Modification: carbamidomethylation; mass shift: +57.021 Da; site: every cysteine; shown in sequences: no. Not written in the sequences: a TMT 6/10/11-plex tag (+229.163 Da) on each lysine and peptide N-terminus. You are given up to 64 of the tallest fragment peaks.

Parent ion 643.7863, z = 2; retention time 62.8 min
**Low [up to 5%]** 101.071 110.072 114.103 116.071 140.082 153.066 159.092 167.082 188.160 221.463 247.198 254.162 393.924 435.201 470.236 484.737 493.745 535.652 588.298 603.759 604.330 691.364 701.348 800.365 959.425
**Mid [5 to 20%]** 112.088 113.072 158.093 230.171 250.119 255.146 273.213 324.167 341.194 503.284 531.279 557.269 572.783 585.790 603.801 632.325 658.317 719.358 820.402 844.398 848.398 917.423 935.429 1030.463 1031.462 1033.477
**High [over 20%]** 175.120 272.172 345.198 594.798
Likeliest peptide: DWTSES[Phospho]PR 99%
Modified residues: phosphorylation on S6; Formula: C49[13C]4H81N13[15N]O21P; Calculated mass: 1285.5543 Da; Cleavages seen: 7 of 7; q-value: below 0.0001; Protein match: non-specific serine/threonine protein kinase (Lmtk3, A0A3B2WCD2); Measured neutral mass: 1285.558 Da; Residues the ladder does not order: none
Marked peaks: 175.120: y1 +R; 272.172: y2 +P; 345.198: b1 +D; 531.279: b2 +W; 632.325: b3 +T; 719.358: b4 +S; 848.398: b5 +E; 158.093: y1-17; 254.162: y2-18; 255.146: y2-17; 341.194: y3-98; 470.236: y4-98; 557.269: y5-98; 658.317: y6-98; 844.398: y7-98; 701.348: b4-18; 917.423: b6-98; 503.284: a2; 604.330: a3; 691.364: a4; 820.402: a5; 594.798: p-98^2; 112.088: R-17 immonium; 159.092: W immonium; 230.171: cleaved tag

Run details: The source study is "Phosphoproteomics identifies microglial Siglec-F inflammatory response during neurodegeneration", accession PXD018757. The sample was taken from Mus musculus. The sample: method: TMT labelled, phosphopeptide enrichment, LC-MS/MS. Proteins were digested with trypsin. Frag. method: HCD.